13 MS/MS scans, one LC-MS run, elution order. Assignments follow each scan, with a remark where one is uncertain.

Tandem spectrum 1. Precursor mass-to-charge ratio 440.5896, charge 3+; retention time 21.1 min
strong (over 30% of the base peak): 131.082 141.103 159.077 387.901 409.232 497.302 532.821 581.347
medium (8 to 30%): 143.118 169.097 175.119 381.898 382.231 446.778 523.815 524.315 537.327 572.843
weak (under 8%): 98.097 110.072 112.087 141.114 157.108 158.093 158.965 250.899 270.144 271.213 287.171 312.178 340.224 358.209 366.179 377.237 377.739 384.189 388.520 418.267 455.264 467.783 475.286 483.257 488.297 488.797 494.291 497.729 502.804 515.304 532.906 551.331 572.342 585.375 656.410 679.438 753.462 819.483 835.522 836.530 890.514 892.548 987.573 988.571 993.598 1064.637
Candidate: no peptide assigned

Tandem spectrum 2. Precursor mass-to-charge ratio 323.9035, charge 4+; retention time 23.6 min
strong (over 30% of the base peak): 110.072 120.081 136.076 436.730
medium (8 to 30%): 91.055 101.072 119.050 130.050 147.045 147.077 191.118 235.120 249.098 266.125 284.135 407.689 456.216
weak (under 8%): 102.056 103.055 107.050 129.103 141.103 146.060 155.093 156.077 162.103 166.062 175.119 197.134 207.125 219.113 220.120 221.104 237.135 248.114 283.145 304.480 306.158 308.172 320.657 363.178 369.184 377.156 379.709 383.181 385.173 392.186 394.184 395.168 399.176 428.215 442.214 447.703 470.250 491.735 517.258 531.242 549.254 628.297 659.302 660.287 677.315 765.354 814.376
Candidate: HTSTEARM[Oxidation]GMR
Estimated confidence: long shot
Ion assignments: H immonium (110.072) | y6++ (369.184) | b2-H2O (221.104) | b7-H2O++ (383.181) | y1 (175.119) | E immonium (102.056) | y3 (363.178) | b7++ (392.186) | y2 (306.158) | b7-H2O (765.354)

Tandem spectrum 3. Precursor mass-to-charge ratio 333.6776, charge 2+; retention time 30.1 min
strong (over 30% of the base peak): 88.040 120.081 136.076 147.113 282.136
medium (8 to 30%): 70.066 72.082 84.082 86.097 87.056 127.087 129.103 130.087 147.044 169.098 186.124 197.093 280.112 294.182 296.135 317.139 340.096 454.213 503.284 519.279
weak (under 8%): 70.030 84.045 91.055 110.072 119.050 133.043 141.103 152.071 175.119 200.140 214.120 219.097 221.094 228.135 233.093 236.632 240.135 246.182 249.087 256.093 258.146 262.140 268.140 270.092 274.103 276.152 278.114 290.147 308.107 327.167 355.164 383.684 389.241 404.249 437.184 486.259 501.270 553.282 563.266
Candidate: no reliable match

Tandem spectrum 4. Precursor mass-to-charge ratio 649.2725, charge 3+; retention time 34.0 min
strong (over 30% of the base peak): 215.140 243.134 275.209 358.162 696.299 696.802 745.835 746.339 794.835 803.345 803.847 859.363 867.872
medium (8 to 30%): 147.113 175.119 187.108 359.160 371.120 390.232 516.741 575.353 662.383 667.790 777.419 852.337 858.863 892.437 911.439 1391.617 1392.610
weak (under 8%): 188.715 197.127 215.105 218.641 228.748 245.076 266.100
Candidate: unassigned

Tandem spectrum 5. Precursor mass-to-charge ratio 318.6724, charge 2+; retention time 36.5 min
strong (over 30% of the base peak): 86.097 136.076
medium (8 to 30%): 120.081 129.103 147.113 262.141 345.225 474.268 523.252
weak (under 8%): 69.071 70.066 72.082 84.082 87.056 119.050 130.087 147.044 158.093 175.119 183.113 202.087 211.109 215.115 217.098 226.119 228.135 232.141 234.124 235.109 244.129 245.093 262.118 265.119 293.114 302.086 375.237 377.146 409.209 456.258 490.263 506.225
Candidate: none found

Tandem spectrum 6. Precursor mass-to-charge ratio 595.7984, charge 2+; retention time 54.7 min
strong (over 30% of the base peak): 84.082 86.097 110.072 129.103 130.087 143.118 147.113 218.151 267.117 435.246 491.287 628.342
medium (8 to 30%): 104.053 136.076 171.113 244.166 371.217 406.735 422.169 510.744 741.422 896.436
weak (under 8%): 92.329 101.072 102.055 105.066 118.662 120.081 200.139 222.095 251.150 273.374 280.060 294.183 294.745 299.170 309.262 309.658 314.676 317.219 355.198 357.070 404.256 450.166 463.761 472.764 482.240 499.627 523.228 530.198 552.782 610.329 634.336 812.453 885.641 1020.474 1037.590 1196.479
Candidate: no peptide assigned

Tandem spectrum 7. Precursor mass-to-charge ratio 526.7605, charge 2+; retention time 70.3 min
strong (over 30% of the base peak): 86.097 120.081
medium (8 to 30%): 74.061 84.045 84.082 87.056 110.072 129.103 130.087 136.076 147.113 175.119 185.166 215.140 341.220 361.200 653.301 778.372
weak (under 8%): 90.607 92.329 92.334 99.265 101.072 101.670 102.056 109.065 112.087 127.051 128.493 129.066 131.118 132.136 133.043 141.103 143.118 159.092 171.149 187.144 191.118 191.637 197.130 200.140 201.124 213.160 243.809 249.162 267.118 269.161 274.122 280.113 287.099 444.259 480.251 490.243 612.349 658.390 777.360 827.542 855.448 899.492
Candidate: unknown

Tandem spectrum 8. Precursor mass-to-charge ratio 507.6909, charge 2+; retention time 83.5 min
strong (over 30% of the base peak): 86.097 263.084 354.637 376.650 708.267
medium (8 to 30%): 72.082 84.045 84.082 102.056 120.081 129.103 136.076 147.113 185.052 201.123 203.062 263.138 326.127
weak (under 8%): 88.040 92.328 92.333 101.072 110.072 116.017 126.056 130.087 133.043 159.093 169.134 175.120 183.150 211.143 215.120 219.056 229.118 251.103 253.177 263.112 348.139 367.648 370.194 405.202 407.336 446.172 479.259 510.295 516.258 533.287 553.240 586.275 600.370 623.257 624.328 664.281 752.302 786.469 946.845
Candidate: none found

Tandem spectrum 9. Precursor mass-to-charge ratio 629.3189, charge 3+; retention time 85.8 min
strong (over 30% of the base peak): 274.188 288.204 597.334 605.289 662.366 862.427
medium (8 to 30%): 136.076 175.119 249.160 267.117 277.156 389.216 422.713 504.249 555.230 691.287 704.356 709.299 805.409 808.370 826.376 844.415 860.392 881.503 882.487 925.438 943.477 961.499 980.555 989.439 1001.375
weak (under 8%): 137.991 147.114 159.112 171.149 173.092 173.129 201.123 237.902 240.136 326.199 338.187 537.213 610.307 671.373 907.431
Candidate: unidentified

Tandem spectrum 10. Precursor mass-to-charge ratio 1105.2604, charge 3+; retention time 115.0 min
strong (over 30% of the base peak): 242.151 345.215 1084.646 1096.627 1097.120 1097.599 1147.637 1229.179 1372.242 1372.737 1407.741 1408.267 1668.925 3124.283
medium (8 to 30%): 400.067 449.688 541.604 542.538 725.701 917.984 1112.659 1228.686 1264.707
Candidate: unidentified

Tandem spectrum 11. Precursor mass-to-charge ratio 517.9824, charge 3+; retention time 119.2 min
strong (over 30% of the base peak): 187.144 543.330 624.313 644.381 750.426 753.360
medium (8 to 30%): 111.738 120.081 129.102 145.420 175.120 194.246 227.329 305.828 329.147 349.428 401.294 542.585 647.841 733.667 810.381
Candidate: no confident match

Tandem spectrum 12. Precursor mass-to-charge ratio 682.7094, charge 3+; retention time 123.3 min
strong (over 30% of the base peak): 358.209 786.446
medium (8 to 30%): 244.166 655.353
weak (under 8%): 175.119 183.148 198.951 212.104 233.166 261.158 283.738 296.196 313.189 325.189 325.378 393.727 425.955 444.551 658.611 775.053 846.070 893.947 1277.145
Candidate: not identified

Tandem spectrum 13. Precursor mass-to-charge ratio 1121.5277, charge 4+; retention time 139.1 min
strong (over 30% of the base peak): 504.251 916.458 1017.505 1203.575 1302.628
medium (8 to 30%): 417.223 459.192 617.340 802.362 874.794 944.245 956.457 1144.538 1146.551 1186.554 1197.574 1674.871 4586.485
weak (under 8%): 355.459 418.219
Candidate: not identified

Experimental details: Sample: Mus musculus. Experimental condition: strain: RENCA; tumor type: renal cancer; extract: membrane-enriched fraction. Digestion was done with trypsin. Data were collected with HCD fragmentation on Q Exactive.